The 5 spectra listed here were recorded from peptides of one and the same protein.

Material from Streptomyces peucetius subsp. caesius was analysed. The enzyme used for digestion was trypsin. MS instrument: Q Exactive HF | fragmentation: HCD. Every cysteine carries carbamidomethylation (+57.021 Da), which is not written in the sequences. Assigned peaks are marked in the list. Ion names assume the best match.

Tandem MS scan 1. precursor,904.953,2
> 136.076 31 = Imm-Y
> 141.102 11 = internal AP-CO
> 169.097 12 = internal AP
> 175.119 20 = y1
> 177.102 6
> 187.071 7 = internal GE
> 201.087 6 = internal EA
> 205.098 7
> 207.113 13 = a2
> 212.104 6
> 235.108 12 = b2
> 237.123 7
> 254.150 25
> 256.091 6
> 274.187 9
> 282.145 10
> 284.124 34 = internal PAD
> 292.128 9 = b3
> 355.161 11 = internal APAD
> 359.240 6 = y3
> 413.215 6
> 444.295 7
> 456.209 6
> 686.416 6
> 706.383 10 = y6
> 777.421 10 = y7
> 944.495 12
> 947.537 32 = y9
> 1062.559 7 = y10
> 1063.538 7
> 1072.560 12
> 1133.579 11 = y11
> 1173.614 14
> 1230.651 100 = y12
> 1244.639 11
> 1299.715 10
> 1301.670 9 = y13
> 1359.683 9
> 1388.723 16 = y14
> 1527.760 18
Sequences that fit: {"AYGESAPADGLAAFEALR": 0.90}

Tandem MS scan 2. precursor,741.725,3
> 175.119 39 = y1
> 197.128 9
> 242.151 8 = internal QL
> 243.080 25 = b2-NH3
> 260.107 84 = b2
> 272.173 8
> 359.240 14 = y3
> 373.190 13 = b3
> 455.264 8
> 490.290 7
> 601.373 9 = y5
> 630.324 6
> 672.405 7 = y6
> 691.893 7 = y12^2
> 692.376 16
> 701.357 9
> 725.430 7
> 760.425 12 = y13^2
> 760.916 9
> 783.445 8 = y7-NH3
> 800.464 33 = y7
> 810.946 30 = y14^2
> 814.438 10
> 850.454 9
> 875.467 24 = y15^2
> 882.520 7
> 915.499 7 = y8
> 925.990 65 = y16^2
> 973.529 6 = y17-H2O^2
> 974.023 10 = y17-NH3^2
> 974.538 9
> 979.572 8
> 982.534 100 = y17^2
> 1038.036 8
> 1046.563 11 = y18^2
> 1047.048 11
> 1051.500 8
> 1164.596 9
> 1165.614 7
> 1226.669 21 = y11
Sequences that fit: {"MQLTETHRPTLDQALEAIR": 0.99}

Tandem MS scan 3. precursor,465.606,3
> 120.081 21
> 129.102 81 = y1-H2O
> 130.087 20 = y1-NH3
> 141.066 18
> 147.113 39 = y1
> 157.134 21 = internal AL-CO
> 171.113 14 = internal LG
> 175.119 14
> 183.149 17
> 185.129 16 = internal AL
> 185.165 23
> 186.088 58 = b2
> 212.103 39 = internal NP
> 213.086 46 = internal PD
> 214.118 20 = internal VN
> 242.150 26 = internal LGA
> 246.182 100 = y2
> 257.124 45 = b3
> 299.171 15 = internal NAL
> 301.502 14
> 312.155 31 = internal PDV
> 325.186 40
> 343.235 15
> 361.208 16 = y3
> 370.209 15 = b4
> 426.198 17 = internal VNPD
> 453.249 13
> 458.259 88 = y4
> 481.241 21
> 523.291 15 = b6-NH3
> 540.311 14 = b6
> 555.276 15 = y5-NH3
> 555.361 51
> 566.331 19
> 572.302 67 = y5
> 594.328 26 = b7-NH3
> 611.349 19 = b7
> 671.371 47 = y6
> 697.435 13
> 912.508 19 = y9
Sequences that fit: {"ANALLGALVNPDVK": 0.99}

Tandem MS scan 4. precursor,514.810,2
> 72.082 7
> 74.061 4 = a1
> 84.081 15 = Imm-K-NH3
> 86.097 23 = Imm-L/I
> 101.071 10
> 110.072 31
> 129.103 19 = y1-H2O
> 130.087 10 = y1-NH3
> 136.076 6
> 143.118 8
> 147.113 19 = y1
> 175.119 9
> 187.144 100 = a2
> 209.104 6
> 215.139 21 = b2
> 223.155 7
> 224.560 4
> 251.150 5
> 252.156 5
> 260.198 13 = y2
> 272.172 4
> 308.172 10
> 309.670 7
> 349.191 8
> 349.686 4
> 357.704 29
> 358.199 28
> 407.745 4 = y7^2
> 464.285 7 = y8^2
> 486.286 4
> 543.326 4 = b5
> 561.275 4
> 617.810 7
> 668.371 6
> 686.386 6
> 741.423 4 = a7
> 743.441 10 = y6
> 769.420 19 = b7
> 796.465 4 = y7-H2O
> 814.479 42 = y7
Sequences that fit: {"TLATRPEIK": 0.99}

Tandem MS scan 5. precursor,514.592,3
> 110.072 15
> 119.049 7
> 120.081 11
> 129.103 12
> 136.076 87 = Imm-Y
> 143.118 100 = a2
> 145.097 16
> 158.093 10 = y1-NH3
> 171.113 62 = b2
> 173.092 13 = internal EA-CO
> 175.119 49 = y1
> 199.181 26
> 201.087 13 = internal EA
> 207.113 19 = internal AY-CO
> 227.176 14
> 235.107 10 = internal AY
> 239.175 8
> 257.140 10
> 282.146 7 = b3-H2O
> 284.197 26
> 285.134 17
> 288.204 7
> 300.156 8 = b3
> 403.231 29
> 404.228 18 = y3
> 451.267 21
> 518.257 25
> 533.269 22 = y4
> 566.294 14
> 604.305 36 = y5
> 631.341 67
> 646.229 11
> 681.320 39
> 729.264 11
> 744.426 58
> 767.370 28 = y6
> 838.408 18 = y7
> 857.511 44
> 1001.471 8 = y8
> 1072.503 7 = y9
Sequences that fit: {"GLEAVAYAYAEQTR": 0.99}
Likely also present: AVILLDVER, charge 2, m/z 514.31; its peaks: 284.197 b3, 403.231 y3, 518.257 y4, 631.341 y5, 744.426 y6, 857.511 y7

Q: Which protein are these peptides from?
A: Phenylacetic acid degradation protein PaaN (paaN, A0ABY6I8R2).

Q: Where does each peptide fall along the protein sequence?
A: MQLTETHRPTLDQALEAIR (1-19), AYGESAPADGLAAFEALR (33-50), GLEAVAYAYAEQTR (152-165), TLATRPEIK (271-279), ANALLGALVNPDVK (382-395).

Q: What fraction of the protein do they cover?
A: 13% (74 of 559 residues).